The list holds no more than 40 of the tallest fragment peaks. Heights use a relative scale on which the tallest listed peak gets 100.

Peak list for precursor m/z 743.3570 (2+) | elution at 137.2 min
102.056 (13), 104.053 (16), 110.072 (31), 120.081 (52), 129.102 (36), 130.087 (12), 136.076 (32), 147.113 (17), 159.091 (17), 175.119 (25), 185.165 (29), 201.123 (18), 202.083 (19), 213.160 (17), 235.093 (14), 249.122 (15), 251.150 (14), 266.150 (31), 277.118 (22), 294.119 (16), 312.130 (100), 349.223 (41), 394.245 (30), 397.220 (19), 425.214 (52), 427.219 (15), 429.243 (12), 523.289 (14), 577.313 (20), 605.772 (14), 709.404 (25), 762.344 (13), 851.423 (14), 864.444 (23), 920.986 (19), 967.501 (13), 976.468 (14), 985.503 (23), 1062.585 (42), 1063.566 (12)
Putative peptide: SNSTEYLNPWFK
Estimated confidence: 0.90
Not ruled out: none found
Modifications: none | Formula: C69H96N16O21 | Calculated mass: 1484.6936 Da | Bonds covered: 4 of 11 | Protein match: Isoform 2 of Disintegrin and metalloproteinase domain-containing protein 22 (ADAM22, Q9P0K1-2) | Position in protein: 819-830 | Precursor neutral mass: 1484.699 Da | Order not shown by the fragments: S1-N2, S3-E5, Y6-N8, P9-F11
Peak assignments: {"102.06": "imm(E)", "120.08": "imm(F)", "129.10": "y1-H2O", "130.09": "y1-NH3", "136.08": "imm(Y)", "147.11": "y1", "159.09": "imm(W)", "202.08": "b2", "577.31": "y4", "967.50": "y7"}

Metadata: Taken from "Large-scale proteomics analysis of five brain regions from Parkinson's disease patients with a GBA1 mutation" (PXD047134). The biological source of the sample is Homo sapiens. Experimental condition: material: brain tissue; clinical group: idiopathic Parkinson's disease. Digestion protease: trypsin. Peptides were fragmented with HCD and the spectra were recorded on Q Exactive HF.